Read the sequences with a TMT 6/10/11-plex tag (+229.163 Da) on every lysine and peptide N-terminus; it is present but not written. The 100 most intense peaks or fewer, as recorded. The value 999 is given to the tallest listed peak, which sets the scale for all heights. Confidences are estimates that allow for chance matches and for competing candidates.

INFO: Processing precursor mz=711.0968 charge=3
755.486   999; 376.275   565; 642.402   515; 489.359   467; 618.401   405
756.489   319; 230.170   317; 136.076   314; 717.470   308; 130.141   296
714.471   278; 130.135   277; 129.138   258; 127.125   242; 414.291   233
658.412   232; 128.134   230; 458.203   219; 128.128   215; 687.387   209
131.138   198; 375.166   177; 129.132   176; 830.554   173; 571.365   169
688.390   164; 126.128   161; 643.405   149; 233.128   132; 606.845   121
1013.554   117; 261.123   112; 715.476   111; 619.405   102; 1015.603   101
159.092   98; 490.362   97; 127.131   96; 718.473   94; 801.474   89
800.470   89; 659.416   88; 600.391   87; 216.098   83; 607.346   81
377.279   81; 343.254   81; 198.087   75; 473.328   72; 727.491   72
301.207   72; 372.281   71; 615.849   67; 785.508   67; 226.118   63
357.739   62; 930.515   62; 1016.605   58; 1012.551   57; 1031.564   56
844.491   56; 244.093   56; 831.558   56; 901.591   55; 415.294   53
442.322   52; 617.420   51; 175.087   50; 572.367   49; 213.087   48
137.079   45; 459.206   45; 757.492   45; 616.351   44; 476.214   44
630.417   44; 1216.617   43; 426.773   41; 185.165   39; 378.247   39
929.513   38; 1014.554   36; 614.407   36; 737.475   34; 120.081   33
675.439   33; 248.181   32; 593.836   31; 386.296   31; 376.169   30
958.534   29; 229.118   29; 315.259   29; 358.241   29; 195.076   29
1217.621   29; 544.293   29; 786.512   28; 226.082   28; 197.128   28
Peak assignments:
y1	376.275
y2	489.359
y3	618.401
y4	717.470
y5	830.554
y6	901.591
b1	343.254
b2	442.322
b3	571.365
b4	642.402
b5	755.486
b7	1015.603
y3-18	600.391
b5-18	737.475
a1	315.259
a4	614.407
a5	727.491
internal-NT-18	198.087
internal-NT	216.098
internal-VE	229.118
internal-PY-28	233.128
internal-PY	261.123
internal-PYN	375.166
internal-PYNT	476.214
immonium Y	136.076
cleaved tag	230.170
tag reporter	126.128
tag reporter	127.125
tag reporter	127.131
tag reporter	128.128
tag reporter	128.134
tag reporter	129.132
tag reporter	129.138
tag reporter	130.135
tag reporter	130.141
tag reporter	131.138
immonium Y isotope	137.079
internal-PYN isotope	376.169
y1 isotope	377.279
y2 isotope	490.362
b3 isotope	572.367
y3 isotope	619.405
b4 isotope	643.405
y4 isotope	718.473
b5 isotope	756.489
b5 2nd isotope	757.492
y5 isotope	831.558
b7 isotope	1016.605
Assignment: LVEALPYNTALVELK
Estimated probability: 99%
Formula: C94[13C]8H169N19[15N]2O27
Calculated mass: 2130.2706 Da
Precursor mass error: -0.9 ppm
Intensity explained: 69%
Bond coverage: 12 of 14
Residues whose order the peaks leave open: P6-Y7, N8-T9

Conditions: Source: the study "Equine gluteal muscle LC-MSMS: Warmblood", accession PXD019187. Source species: Equus caballus. Conditions of this sample: strain: Warmblood; material: gluteus medius muscle; mixed groups: myofibrillar myopathy and control horses in one TMT10 set; extract: RIPA buffer protein extract, tryptic peptides. Cleavage enzyme: trypsin. Data acquired on Q Exactive HF.